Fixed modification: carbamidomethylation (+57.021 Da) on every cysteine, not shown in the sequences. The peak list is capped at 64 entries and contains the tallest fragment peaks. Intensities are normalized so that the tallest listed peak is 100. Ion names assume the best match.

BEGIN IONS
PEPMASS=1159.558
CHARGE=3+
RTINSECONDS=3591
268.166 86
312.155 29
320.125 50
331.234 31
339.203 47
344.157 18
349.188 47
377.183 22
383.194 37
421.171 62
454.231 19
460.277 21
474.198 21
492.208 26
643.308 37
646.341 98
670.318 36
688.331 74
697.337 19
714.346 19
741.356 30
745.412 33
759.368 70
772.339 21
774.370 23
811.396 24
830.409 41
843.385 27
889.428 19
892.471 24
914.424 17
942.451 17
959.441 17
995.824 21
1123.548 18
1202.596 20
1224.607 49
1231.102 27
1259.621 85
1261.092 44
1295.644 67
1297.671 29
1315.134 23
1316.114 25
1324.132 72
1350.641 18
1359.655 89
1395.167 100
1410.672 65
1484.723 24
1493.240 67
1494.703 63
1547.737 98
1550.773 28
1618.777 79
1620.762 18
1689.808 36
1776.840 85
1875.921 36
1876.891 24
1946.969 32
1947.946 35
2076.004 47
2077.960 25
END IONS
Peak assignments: none
Possible sequences: no confident match
Precursor neutral mass: 3475.652 Da

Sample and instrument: Digestion: trypsin. Spectra from Q Exactive HF, fragmentation method HCD.